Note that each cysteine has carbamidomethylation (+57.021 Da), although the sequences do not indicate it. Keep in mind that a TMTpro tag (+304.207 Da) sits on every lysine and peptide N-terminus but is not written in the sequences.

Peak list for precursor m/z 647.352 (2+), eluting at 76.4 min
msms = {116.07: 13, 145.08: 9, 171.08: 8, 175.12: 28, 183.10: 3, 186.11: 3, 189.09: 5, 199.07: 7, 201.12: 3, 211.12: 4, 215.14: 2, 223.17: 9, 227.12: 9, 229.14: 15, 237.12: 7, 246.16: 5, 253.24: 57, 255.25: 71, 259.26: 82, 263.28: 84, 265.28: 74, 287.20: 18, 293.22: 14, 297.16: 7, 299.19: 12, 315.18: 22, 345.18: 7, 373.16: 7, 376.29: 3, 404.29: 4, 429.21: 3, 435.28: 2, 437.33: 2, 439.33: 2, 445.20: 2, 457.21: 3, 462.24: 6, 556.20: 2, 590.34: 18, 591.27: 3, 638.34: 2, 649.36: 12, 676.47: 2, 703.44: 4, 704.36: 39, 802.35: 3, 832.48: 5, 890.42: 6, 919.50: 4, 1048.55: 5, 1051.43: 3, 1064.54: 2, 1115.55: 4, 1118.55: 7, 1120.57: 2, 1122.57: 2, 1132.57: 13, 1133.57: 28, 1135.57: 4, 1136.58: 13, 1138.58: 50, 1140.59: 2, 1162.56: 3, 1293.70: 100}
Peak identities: 175.12 y1, 246.16 y2, 376.29 a1, 445.20 y4-NH3, 462.24 y4, 590.34 b3, 591.27 y5, 638.34 precursor-H2O^2+, 703.44 b4, 704.36 y6, 802.35 y7-NH3, 832.48 b5, 890.42 y8, 919.50 b6, 1048.55 b7, 1293.70 precursor
Proposed sequence: VADLESEAR
ID confidence: 0.90
Calculated monoisotopic mass: 1292.6897 Da; Matched intensity: 25%; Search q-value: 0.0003; Neutral mass: 1292.689 Da; Residues whose order the peaks leave open: A2-D3

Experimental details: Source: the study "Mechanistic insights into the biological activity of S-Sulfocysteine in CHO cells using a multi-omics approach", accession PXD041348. Source organism: Cricetulus griseus. Recorded for this sample: run type: fraction series; strain: CHO-K1 GS; material: cells; extract: tryptic peptides, high pH reversed-phase fraction; fraction: fraction 1. Protease used: trypsin. Instrument for these spectra: timsTOF Pro.